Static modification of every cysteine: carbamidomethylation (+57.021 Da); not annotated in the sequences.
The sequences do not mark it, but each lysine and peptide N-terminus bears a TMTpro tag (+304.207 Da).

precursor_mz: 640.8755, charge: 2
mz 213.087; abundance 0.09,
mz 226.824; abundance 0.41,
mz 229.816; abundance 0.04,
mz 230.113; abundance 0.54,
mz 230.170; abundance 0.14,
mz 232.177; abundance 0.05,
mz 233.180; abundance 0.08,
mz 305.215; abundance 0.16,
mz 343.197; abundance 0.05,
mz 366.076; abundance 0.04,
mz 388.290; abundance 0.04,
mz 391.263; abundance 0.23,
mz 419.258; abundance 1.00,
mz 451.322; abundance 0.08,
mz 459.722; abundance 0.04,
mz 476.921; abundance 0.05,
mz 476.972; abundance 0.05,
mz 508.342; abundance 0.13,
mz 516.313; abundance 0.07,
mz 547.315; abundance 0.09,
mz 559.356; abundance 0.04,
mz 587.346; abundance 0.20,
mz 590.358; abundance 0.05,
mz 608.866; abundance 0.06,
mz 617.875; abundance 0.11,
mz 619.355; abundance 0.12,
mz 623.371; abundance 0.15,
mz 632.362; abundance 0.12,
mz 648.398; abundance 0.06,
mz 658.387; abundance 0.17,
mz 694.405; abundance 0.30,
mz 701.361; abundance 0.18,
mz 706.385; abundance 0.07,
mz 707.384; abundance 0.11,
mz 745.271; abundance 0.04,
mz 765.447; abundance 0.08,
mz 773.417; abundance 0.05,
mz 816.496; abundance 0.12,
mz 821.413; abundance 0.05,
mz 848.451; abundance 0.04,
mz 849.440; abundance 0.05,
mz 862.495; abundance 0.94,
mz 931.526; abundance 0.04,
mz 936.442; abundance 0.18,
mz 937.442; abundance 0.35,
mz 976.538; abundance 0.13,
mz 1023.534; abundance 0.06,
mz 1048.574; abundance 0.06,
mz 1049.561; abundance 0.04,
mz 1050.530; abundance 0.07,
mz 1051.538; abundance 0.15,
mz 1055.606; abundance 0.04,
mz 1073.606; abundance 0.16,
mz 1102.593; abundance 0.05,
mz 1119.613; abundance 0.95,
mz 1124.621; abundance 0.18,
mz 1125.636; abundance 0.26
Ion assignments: y1 = 451.322 | y2 = 508.342 | y3 = 623.371 | y4 = 694.405 | y5 = 765.447 | y6 = 862.495 | b1 = 419.258 | b2 = 516.313 | b3 = 587.346 | b4 = 658.387 | b5 = 773.417 | a1 = 391.263 | a3 = 559.356 | precursor-NH3^2 = 632.362 | cleaved tag = 305.215
Proposed sequence: NPAAS(+27.99)GK [very likely, 90%]
Modifications: formylation on S5; Theoretical neutral mass: 1279.7381 Da; Share of listed intensity explained: 40%; Backbone bonds with an ion: 6 of 6; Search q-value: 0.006; From protein: ATP synthase subunit c (H, Q6MRR2)

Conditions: Digestion protease: trypsin. For these measurements the instrument was Orbitrap Fusion Lumos.